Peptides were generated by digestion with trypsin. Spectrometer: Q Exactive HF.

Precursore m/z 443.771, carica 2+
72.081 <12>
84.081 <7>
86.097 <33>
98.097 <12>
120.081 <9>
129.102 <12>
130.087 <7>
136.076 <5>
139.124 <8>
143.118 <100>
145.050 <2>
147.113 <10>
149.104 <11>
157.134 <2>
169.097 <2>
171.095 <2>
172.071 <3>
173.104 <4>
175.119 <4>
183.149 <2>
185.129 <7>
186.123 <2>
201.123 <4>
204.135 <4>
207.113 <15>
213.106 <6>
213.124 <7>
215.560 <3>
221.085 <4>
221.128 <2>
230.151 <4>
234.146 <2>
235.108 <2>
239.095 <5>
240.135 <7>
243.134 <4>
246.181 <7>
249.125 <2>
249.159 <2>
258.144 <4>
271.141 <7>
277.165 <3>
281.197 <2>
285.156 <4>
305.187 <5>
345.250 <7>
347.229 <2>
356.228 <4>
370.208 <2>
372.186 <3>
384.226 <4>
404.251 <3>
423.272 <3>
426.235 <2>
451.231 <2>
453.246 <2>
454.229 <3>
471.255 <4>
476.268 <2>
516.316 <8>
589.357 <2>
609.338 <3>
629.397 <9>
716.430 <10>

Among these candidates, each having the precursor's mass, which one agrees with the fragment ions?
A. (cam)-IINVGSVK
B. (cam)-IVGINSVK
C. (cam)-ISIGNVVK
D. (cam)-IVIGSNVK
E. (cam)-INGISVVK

(cam)-ISIGNVVK, choice C. Matched b and y ions: 3 for A, 3 for B, 8 for C, 3 for D and 5 for E.

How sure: 90%
Peaks accounted for: 143.118 a1, 86.097 Imm-L/I, 72.081 Imm-V, 129.102 y1-H2O, 147.113 y1, 716.430 y7, 629.397 y6, 516.316 y5, 345.250 y3, 84.081 Imm-K-NH3, 271.141 internal-GNV, 246.181 y2, 240.135 b2-H2O, 130.087 y1-NH3, 384.226 internal-IGNV, 230.151 y4++, 201.123 internal-SI, 285.156 internal-IGN, 258.144 b2, 372.186 internal-SIGN, 172.071 internal-GN, 370.208 internal-GNVV